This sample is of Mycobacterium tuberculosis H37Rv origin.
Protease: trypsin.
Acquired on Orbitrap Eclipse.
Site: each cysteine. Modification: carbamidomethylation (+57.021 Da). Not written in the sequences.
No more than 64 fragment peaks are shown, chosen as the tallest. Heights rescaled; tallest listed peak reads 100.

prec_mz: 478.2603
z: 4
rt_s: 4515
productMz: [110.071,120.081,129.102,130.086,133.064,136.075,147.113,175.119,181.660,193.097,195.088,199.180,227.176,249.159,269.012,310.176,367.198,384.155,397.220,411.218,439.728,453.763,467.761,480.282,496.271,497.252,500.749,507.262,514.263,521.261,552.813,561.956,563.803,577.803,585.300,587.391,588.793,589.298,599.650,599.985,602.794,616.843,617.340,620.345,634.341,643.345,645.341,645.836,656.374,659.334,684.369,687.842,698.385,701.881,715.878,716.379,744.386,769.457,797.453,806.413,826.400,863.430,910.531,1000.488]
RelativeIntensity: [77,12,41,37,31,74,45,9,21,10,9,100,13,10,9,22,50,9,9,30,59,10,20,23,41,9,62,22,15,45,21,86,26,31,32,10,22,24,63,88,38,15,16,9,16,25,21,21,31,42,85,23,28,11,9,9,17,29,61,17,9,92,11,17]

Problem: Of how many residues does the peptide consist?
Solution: The peptide has 16 residues.

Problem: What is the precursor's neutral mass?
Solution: Mass (neutral) 1909.012 Da, computed as (m/z − 1.00728) × 4.

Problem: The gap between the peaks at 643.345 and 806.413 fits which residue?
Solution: Here the gap is 163.068, a match for tyrosine (Y) with its residue mass of 163.063.

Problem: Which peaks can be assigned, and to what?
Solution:
y1: 147.113
y2: 310.176
y3: 367.198
y4: 480.282
y5: 643.345
y6: 806.413
y7: 863.430
y8: 1000.488
y8^2+: 500.749
y14^3+: 561.956
y15^3+: 599.650
b2: 227.176
b8: 910.531
b10^2+: 552.813
b11^2+: 634.341
b12^2+: 715.878
y1-H2O: 129.102
y1-NH3: 130.086
a2: 199.180
int HG: 195.088
int GYY: 384.155
int IRDE: 514.263
immonium H: 110.071
immonium Y: 136.075
y15^3+ isotope: 599.985
b12^2+ isotope: 716.379

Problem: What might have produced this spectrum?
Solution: LIIRDEAVHGYYIGYK
How sure: very high, 99%